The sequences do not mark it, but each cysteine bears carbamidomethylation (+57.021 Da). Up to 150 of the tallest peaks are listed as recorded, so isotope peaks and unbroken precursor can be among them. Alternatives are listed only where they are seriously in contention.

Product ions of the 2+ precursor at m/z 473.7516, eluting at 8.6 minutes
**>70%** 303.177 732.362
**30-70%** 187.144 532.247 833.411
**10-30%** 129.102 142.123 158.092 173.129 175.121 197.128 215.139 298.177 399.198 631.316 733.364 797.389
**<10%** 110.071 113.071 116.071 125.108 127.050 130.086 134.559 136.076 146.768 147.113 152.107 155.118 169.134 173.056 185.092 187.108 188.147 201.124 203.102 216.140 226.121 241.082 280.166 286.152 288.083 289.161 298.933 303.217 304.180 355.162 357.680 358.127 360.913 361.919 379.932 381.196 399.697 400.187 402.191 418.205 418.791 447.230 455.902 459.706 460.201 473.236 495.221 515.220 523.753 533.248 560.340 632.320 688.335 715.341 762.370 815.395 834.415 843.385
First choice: ITTVNDQR 0.99
Modifications: none
Formula: C38H67N13O15
Theoretical neutral mass: 945.4880 Da
Precursor mass error: +0.7 ppm
Explained intensity: 67%
Backbone bonds with an ion: 7 of 7
Neutral mass: 945.489 Da
Residues whose order the peaks leave open: none
Fragment matches:
* 303.177 = y2
* 732.362 = y6
* 187.144 = a2
* 833.411 = y7
* 532.247 = y4
* 631.316 = y5
* 215.139 = b2
* 173.129 = internal TV-CO
* 733.364 = y6 isotope
* 197.128 = b2-H2O
* 298.177 = b3-H2O
* 158.092 = y1-NH3
* 175.121 = y1
* 834.415 = y7 isotope
* 201.124 = internal TV
* 515.220 = y4-NH3
* 185.092 = internal TT-H2O
* 304.180 = y2 isotope
* 286.152 = y2-NH3
* 533.248 = y4 isotope
* 203.102 = internal TT
* 188.147 = a2 isotope
* 715.341 = y6-NH3
* 632.320 = y5 isotope
* 357.680 = y6-H2O^2
* 815.395 = y7-H2O
* 418.205 = y3
* 216.140 = b2 isotope

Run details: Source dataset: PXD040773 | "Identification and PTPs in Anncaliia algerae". Origin (species): Anncaliia algerae. Spores germinated 2 h at 20 °C; polar tubes sonicated and purified by centrifugation; proteins extracted (total SDS/DTT, SDS, or sequential SDS then DTT), trypsin digested; nano-LC C18, Q Exactive HF-X, data-dependent acquisition, Mascot search. Conditions of this sample: material: purified polar tubes from germinated spores; extract: 2.5% SDS extract. The digest was prepared with trypsin. The method of fragmentation was HCD.